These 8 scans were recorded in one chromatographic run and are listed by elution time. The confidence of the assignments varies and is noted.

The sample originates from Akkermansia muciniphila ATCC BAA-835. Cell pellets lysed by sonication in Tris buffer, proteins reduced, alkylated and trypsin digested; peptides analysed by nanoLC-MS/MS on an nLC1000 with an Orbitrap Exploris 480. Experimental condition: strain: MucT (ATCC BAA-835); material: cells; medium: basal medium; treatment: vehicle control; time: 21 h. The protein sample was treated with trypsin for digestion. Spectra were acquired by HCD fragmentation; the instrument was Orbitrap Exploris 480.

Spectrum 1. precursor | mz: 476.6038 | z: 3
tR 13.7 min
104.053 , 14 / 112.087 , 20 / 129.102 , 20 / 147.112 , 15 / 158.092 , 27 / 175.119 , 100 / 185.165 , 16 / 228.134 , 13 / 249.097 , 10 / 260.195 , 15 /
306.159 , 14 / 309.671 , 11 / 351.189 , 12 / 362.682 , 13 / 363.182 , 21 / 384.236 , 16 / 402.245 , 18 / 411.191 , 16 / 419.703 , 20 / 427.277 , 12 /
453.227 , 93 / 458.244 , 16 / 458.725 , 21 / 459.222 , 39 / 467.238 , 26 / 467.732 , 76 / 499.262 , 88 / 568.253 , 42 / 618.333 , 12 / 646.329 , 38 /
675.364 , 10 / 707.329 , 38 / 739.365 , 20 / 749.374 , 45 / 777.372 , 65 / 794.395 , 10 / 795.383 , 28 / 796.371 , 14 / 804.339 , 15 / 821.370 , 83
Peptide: unassigned
A peptide near this m/z would explain some peaks: LNRDFMR, charge 2, m/z 476.25; its peaks: y1 175.119, b2 228.134, y2 306.159, b3 384.236, y3 453.227, b4 499.262, y4 568.253, b5 646.329, b6 777.372

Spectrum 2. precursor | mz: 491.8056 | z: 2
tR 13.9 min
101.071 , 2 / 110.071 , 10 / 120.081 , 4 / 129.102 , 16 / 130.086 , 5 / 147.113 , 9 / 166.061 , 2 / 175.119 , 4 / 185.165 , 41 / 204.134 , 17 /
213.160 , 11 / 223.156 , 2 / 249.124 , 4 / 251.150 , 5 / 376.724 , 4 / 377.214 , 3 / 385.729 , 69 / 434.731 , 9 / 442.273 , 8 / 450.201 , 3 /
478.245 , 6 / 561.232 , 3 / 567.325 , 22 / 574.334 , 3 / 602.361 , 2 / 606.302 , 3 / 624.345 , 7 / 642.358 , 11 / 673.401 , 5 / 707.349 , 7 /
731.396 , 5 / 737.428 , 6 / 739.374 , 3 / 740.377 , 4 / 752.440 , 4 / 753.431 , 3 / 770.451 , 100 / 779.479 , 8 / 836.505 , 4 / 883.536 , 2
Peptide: IRPEQLVK
Confidence: highly likely
Matched peaks:
| m/z | ion |
|---|---|
| 147.113 | y1 +K |
| 624.345 | b5 |
| 737.428 | b6 +L |
| 836.505 | b7 +V |
| 129.102 | y1-H2O |
| 130.086 | y1-NH3 |
| 101.071 | imm Q |

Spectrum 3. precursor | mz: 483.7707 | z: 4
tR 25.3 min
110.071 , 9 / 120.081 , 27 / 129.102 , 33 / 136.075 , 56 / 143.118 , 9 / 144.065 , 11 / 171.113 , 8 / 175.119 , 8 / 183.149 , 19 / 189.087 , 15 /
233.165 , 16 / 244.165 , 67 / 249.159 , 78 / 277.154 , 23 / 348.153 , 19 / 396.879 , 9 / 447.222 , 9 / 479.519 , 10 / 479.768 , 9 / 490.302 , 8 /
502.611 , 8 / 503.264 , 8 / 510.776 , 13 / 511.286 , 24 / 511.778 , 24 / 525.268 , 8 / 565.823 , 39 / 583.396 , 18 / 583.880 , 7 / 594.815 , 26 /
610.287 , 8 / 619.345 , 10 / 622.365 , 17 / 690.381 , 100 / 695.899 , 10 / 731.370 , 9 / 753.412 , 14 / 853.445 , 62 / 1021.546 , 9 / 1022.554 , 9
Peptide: LKTKLDVEGILDEM[Oxidation]RR
Confidence: about even
Matched peaks:
| m/z | ion |
|---|---|
| 175.119 | y1 +R |
| 503.264 | y8^2 |
| 731.370 | y12^2 |
| 479.519 | parent-NH3^4 |
| 479.768 | parent-NH3^4 isotope |

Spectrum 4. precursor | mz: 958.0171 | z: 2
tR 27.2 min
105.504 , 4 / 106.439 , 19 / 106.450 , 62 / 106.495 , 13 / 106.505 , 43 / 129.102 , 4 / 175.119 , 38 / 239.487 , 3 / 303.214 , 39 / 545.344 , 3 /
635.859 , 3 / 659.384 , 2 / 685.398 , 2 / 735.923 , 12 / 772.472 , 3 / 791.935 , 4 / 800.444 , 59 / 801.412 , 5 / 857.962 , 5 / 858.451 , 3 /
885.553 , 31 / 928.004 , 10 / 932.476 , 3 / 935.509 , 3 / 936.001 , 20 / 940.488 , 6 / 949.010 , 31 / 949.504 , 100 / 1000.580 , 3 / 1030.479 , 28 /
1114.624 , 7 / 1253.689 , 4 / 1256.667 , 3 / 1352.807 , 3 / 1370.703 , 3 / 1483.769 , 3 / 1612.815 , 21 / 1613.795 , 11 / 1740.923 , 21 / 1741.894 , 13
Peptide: VTDETVRNDLINLEKR
Confidence: almost certain
Matched peaks:
| m/z | ion |
|---|---|
| 175.119 | y1 +R |
| 303.214 | y2 +K |
| 545.344 | y4 +LE |
| 659.384 | y5 +N |
| 772.472 | y6 +I |
| 885.553 | y7 +L |
| 1000.580 | y8 +D |
| 1114.624 | y9 +N |
| 635.859 | y10^2 +R |
| 685.398 | y11^2 +V |
| 735.923 | y12^2 +T |
| 800.444 | y13^2 +E |
| 857.962 | y14^2 +D |
| 801.412 | b7 |
| 1030.479 | b9 +ND |
| 1256.667 | b11 +LI |
| 1370.703 | b12 +N |
| 1483.769 | b13 +L |
| 1612.815 | b14 +E |
| 1740.923 | b15 +K |
| 1253.689 | y10-NH3 |
| 791.935 | y13-NH3^2 |
| 949.010 | parent-H2O^2 |
| 949.504 | parent-NH3^2 |

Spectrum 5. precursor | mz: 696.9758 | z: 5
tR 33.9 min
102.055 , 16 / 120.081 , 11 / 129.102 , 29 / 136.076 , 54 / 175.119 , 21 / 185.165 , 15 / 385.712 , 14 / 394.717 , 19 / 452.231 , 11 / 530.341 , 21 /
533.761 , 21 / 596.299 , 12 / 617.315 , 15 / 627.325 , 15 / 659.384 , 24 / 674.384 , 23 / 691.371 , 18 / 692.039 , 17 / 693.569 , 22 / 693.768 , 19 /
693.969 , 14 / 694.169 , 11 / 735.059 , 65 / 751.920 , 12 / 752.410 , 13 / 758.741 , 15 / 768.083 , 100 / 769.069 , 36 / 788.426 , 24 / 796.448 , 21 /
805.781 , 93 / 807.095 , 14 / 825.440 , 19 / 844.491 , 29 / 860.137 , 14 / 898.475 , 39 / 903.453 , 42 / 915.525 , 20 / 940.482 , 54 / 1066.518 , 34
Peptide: RIGYPVMVRPSFVLGGRGMEVIYDEENLKR
Confidence: highly likely
Matched peaks:
| m/z | ion |
|---|---|
| 175.119 | y1 +R |
| 530.341 | y4 +NLK |
| 659.384 | y5 +E |
| 788.426 | y6 +E |
| 394.717 | y6^2 |
| 903.453 | y7 +D |
| 452.231 | y7^2 |
| 1066.518 | y8 +Y |
| 533.761 | y8^2 |
| 751.920 | b13^2 |
| 692.039 | b19^3 |
| 735.059 | b20^3 +E |
| 768.083 | b21^3 +V |
| 805.781 | b22^3 +I |
| 860.137 | b23^3 +Y |
| 898.475 | b24^3 +D |
| 385.712 | y6-H2O^2 |
| 693.569 | parent-NH3^5 |
| 102.055 | imm E |
| 120.081 | imm F |
| 136.076 | imm Y |
| 693.768 | parent-NH3^5 isotope |
| 693.969 | parent-NH3^5 2nd isotope |
| 694.169 | parent-NH3^5 3rd isotope |

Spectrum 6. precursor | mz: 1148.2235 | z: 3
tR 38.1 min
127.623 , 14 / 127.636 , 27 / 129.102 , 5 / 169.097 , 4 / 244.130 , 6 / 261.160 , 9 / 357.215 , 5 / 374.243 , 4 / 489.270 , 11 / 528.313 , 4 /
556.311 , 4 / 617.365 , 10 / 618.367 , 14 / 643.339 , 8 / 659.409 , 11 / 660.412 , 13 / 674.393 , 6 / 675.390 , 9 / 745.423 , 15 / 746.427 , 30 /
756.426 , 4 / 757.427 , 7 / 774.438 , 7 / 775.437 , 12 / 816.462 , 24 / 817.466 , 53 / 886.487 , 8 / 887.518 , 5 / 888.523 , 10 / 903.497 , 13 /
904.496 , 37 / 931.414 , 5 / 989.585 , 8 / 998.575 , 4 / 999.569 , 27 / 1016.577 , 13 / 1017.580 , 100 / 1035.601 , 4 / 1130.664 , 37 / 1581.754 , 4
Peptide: APIPQNEVLVIDEYPMGEYTNVGHFNGPEGR
Confidence: about even
Matched peaks:
| m/z | ion |
|---|---|
| 931.414 | y17^2 |
| 169.097 | b2 +AP |

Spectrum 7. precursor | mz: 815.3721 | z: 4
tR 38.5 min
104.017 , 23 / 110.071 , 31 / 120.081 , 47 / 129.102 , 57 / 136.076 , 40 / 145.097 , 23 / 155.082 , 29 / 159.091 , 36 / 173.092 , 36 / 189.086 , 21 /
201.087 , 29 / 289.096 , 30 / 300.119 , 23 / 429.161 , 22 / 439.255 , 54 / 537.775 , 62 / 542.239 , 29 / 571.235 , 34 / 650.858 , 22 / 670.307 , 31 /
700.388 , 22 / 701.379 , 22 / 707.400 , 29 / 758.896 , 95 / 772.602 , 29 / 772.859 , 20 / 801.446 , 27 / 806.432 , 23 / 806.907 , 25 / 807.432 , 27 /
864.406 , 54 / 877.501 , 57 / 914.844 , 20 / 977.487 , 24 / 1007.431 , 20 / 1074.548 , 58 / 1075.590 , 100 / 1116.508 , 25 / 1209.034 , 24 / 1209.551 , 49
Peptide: ATPSDEAAVWEMGMNHSGELAPLCEMTRPK
Confidence: about even
Matched peaks:
| m/z | ion |
|---|---|
| 864.406 | y7 |
| 977.487 | y8 +L |
| 1074.548 | y9 +P |
| 537.775 | y9^2 |
| 1209.034 | y21^2 |
| 173.092 | b2 +AT |
| 129.102 | y1-H2O |
| 155.082 | b2-H2O |
| 145.097 | a2 |
| 300.119 | PSD internal |
| 429.161 | PSDE internal |
| 571.235 | PSDEAA internal |
| 110.071 | imm H |
| 159.091 | imm W |

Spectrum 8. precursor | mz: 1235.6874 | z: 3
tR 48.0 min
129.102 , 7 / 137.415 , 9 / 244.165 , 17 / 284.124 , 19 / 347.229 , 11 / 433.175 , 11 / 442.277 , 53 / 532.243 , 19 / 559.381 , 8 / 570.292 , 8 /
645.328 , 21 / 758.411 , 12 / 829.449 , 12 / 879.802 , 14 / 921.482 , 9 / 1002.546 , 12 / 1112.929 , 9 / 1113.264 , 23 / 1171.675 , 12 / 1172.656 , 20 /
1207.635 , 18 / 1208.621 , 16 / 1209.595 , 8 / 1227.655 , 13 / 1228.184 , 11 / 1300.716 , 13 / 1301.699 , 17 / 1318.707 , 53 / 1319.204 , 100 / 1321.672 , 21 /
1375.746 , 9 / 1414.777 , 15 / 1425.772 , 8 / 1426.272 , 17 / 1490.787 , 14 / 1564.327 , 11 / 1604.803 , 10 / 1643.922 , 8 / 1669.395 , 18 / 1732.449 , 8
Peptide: ATMEVILATKIEGLGAEADLVTVKAGYGRNYLIPK
Confidence: about even
Matched peaks:
| m/z | ion |
|---|---|
| 244.165 | y2 +PK |
| 433.175 | b4 |
| 532.243 | b5 +V |
| 645.328 | b6 +I |
| 758.411 | b7 +L |
| 829.449 | b8 +A |
| 1171.675 | b11 +TKI |
| 1300.716 | b12 +E |
| 129.102 | y1-H2O |